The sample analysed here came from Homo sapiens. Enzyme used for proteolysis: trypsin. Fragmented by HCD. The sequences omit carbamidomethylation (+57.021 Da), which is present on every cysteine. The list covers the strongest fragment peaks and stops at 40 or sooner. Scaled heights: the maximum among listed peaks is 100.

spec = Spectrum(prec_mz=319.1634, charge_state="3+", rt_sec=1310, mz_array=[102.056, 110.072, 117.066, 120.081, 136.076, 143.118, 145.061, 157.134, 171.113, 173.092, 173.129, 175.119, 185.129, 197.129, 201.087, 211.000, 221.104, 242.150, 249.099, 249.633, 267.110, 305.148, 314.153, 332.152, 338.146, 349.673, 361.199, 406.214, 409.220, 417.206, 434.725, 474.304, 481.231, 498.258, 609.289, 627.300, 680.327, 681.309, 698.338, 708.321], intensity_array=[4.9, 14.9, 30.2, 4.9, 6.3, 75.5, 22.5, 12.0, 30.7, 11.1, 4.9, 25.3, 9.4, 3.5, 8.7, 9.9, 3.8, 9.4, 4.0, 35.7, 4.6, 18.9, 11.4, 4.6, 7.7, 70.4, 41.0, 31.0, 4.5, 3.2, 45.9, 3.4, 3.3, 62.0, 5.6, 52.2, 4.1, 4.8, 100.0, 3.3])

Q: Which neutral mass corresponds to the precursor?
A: The neutral mass is 954.468 Da, from (m/z − 1.00728) × 3.

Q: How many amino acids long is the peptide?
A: It contains 8 residues.

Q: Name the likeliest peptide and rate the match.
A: SGLAEHWR (high, 99%)

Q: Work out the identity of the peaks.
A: y5 (698.338), internal GL-CO (143.118), y5++ (349.673), y3 (498.258), y4 (627.300), y7++ (434.725), y2 (361.199), y3++ (249.633), y6++ (406.214), internal GL (171.113), a2 (117.066), y1 (175.119), b2 (145.061), y4-H2O++ (305.148), H immonium (110.072), internal LA-CO (157.134), y4++ (314.153), internal AE-CO (173.092), internal GLA (242.150), internal LA (185.129), internal AE (201.087), internal AEH (338.146), y4-H2O (609.289), E immonium (102.056), y5-NH3 (681.309), internal EH (267.110), y5-H2O (680.327), internal EH-H2O (249.099), y3-NH3 (481.231)

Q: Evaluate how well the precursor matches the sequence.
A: Taking 319.1630 as the calculated m/z, the error equals +1.3 ppm.

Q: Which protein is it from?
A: Zinc finger protein 766 (ZNF766, Q5HY98), residues 228 to 235.

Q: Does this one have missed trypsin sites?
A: No site was missed.

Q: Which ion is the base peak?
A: The annotation at m/z 698.338 is y5, which stands for the last 5 residues (AEHWR), charge 1+.